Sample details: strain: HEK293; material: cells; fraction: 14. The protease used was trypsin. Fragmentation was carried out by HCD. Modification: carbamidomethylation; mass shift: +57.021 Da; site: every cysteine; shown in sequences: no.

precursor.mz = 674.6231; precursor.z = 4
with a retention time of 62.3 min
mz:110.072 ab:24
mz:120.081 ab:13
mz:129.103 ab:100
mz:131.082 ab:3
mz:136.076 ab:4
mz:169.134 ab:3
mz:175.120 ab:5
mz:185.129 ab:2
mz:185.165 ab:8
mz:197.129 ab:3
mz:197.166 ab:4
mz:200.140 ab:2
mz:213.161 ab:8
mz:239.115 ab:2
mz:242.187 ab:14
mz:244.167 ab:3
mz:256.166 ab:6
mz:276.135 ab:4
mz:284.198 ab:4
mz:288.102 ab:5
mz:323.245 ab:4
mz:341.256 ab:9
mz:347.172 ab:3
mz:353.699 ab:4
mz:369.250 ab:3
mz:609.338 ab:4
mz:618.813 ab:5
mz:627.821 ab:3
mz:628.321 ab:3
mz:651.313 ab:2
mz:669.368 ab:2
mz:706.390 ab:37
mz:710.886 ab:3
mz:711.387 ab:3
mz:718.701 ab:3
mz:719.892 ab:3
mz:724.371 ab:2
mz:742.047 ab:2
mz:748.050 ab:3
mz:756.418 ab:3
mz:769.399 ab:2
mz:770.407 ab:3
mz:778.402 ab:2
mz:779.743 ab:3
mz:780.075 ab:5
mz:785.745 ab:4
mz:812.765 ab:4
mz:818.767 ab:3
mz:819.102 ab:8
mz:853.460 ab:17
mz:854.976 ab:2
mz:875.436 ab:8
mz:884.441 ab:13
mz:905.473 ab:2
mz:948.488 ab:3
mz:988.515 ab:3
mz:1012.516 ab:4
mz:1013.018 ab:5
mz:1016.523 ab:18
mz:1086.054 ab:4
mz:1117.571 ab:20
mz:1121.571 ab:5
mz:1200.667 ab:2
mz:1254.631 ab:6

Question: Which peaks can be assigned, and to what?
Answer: {"175.12": "y1+ +R", "609.34": "y5+", "706.39": "y6+ +P", "353.70": "y6++", "853.46": "y7+ +F", "1016.52": "y8+ +Y", "1117.57": "y9+ +T", "1254.63": "y10+ +H", "627.82": "y10++", "778.40": "y13++ +STL", "884.44": "y15++ +PD", "948.49": "y16++ +K", "1012.52": "y18++ +GA", "1086.05": "y19++ +F", "724.37": "y19+++", "1121.57": "y20++ +A", "748.05": "y20+++", "785.75": "y21+++ +L", "818.77": "y22+++ +V", "242.19": "b2+ +LK", "341.26": "b3+ +V", "618.81": "y10-H2O++", "769.40": "y13-H2O++", "875.44": "y15-H2O++", "323.25": "b3-H2O+", "185.13": "LA internal", "185.17": "VL-CO internal", "200.14": "AK internal", "213.16": "VL internal", "239.12": "HT internal", "276.14": "AFG internal", "284.20": "VLA internal", "347.17": "AFGA internal", "651.31": "PDSTLH internal", "110.07": "imm(H)", "120.08": "imm(F)", "136.08": "imm(Y)", "628.32": "y10++ M+1", "819.10": "y22+++ M+1", "1013.02": "y18++ M+1"}

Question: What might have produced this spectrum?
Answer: LKVLAFGAKPDSTLHTYFPSFLSR
Confidence: firm, 99%

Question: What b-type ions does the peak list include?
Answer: b2 and b3.

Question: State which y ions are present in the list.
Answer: y1, y5, y6, y7, y8, y9, y10, y13, y15, y16, y18, y19, y20, y21 and y22.